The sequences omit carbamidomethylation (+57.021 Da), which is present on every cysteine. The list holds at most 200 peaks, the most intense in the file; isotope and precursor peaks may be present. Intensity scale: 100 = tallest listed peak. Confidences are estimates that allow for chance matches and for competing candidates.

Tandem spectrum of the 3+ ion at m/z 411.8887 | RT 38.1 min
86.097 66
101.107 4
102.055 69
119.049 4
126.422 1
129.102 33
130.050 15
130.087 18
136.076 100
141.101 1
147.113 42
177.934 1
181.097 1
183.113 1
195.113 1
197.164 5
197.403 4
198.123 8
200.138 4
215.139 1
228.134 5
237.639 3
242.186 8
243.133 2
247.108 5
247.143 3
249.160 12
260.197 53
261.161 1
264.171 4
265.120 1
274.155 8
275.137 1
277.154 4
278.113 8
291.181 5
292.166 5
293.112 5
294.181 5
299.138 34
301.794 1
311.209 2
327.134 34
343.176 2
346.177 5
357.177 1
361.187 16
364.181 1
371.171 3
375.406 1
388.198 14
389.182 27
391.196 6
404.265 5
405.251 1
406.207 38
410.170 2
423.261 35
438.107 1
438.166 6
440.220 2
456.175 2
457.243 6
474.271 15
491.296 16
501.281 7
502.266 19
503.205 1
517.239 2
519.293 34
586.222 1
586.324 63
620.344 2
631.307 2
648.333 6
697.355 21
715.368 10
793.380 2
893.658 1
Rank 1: KYNLEYYLK (99%)
PTMs: none
Chemical formula: C60H88N12O16
Error: +0.1 ppm
Explained intensity: 86%
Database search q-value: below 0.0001
Peaks accounted for: 136.076 Imm-Y, 102.055 Imm-E, 86.097 Imm-L/I, 586.324 y4, 260.197 y2, 147.113 y1, 406.207 b3, 423.261 y3, 519.293 b4, 299.138 internal YY-28, 327.134 internal YY, 129.102 y1-18, 389.182 b3-17, 697.355 y5-18, 502.266 b4-17, 130.087 y1-17, 491.296 a4, 388.198 b3-18, 249.160 internal YL-28, 715.368 y5, 278.113 internal YN, 274.155 b2-18, 242.186 y2-18, 501.281 b4-18, 438.166 internal EYY-18, 648.333 b5, 391.196 internal YNL, 292.166 b2, 293.112 internal EY, 228.134 internal NL, 264.171 a2, 101.107 a1, 277.154 internal YL, 200.138 internal NL-28, 631.307 b5-17, 440.220 internal YYL, 456.175 internal EYY, 620.344 a5, 243.133 internal LE, 275.137 b2-17, 265.120 internal EY-28, 215.139 internal LE-28, 357.177 internal NLE, 405.251 y3-18

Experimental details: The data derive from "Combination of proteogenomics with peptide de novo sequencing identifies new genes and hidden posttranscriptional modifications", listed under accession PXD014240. This sample is of Sordaria macrospora origin. Sample conditions: strain: R19027 (wild type); genotype: wild type; genome: PRJNA391581; material: mycelium; time: 7 days; medium: BMM liquid medium; method: trypsin digestion, pH 8. Proteolysis: trypsin.